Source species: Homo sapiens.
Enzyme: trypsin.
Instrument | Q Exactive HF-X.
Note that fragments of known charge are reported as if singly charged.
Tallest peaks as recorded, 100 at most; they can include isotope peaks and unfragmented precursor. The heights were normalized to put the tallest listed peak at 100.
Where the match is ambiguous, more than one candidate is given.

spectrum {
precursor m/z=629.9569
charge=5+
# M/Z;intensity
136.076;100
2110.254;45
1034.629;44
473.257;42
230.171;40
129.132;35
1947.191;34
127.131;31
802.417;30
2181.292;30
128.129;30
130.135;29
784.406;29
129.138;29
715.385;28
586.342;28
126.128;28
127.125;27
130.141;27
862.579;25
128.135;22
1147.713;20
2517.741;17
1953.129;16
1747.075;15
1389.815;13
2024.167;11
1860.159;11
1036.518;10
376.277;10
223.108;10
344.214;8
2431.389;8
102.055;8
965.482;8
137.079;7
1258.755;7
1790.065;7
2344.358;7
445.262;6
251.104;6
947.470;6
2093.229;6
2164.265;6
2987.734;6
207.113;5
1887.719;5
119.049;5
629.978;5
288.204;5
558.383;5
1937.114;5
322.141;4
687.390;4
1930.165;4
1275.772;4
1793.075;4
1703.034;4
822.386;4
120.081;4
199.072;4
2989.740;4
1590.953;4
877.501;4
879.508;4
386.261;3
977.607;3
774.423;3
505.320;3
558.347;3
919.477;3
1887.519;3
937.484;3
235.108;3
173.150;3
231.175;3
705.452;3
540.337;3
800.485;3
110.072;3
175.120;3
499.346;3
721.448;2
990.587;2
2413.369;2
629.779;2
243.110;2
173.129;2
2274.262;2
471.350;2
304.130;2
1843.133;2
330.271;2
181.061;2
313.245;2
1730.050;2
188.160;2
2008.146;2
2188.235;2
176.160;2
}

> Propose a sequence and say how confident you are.
  [TMT6plex]-NELESYAYSLK[TMT6plex]NQIGDK[TMT6plex]EK[TMT6plex] | near certain

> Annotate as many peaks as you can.
376.28 -> y1 | 505.32 -> y2 | 862.58 -> y3 | 977.61 -> y4 | 1034.63 -> y5 | 1147.71 -> y6 | 1275.77 -> y7 | 1389.82 -> y8 | 1747.08 -> y9 | 1860.16 -> y10 | 1947.19 -> y11 | 2110.25 -> y12 | 2181.29 -> y13 | 2344.36 -> y14 | 2431.39 -> y15 | 344.21 -> b1 | 473.26 -> b2 | 586.34 -> b3 | 715.39 -> b4 | 802.42 -> b5 | 965.48 -> b6 | 1036.52 -> b7 | 1258.76 -> y7-NH3 | 1730.05 -> y9-NH3 | 1843.13 -> y10-NH3 | 1930.17 -> y11-NH3 | 2093.23 -> y12-NH3 | 2164.27 -> y13-NH3 | 2413.37 -> y15-H2O | 784.41 -> b5-H2O | 947.47 -> b6-H2O | 445.26 -> a2 | 558.35 -> a3 | 687.39 -> a4 | 774.42 -> a5 | 937.48 -> a6 | 207.11 -> internal-YA-CO | 223.11 -> internal-SY-CO | 235.11 -> internal-YA | 243.11 -> internal-NQ | 251.10 -> internal-SY | 304.13 -> internal-SYA-H2O | 322.14 -> internal-SYA | 471.35 -> internal-LK[TMT6plex] | 558.38 -> internal-SLK[TMT6plex] | 721.45 -> internal-YSLK[TMT6plex] | 102.06 -> immonium E | 136.08 -> immonium Y | 230.17 -> tag ion | 126.13 -> tag reporter | 127.13 -> tag reporter | 127.13 -> tag reporter | 128.13 -> tag reporter | 128.14 -> tag reporter | 129.13 -> tag reporter | 129.14 -> tag reporter | 130.14 -> tag reporter | 130.14 -> tag reporter | 137.08 -> immonium Y iso1 | 231.18 -> tag ion iso1

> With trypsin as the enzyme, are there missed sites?
Missed after K11 and K17; count 2.

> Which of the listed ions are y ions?
y1, y2, y3, y4, y5, y6, y7, y8, y9, y10, y11, y12, y13, y14 and y15.